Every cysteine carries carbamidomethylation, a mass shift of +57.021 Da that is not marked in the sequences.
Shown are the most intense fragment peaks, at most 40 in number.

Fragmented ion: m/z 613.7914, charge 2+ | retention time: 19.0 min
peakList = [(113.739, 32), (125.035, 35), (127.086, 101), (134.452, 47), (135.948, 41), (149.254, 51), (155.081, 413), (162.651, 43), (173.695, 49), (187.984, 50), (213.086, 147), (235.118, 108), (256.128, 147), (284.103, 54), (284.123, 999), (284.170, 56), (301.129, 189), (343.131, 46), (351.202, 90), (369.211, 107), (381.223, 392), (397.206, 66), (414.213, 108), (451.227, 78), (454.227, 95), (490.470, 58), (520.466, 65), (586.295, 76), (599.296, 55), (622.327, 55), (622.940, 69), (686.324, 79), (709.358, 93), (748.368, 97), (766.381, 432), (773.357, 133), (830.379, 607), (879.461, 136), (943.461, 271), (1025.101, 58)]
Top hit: (+26.02)-AGEIGSSAM(+15.99)PHK, 85%
Precursor mass error: -6.4 ppm | Explained intensity: 75% | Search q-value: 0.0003 | Organism: Flavobacterium johnsoniae | Observed mass: 1225.568 Da | Order not fixed by the main ion series: A1-G2, A8-M9, H11-K12
Identified fragments: 127.09 [a(2)], 155.08 [b(2)], 235.12 [int. PH], 256.13 [a(3)], 284.12 [b(3)], 284.17 [y(2)], 369.21 [a(4)], 381.22 [y(3)], 397.21 [b(4)], 454.23 [b(5)], 599.30 [y(5)], 622.33 [y(6)-CH4SO], 686.32 [y(6)], 709.36 [y(7)-CH4SO], 766.38 [y(8)-CH4SO], 773.36 [y(7)], 830.38 [y(8)], 879.46 [y(9)-CH4SO], 943.46 [y(9)]

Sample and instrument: The biological source of the sample is Flavobacterium johnsoniae UW101. Experimental condition: strain: UW101; material: soluble fraction; extract: SDS-PAGE gel bands, trypsin digest. Proteins were cut into peptides with trypsin. What were the spectra measured on? Orbitrap Fusion Lumos.